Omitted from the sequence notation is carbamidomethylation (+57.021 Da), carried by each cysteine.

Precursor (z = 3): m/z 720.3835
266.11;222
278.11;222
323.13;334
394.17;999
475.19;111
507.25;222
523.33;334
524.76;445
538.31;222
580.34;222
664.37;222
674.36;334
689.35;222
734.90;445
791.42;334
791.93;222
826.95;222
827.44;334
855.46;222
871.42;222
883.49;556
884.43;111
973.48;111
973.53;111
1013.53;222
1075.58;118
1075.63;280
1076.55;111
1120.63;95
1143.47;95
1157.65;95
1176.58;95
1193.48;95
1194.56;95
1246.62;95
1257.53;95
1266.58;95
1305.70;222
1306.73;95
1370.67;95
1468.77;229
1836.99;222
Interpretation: [Gln->pyro-Glu]-QGPGALAIYETPSFQLLDKK, probability 0.90
Formula: C100H155N23O30
Matched intensity: 54%
Bonds covered: 9 of 19
Precursor neutral mass: 2158.129 Da
Residues the ladder does not order: Q1-G2, E10-T11, P12-K20
Peaks accounted for: 394.17: b(5) | 883.49: y(15)++ | 734.90: y(12)++ | 323.13: b(4) | 674.36: b(8)-NH3 | 791.42: y(13)++ | 1075.63: y(9) | 1468.77: y(12) | 266.11: b(3) | 507.25: b(6) | 538.31: y(9)++ | 664.37: y(18)+++ | 826.95: y(14)++ | 1305.70: y(11) | 1836.99: y(16)

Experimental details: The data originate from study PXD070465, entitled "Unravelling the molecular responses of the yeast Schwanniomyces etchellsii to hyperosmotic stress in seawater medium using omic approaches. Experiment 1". Sample details: organism: Schwanniomyces etchellsii; strain: CECT 11406; material: yeast cells. Peptides were produced with trypsin as the protease. The data come from TripleTOF 6600+.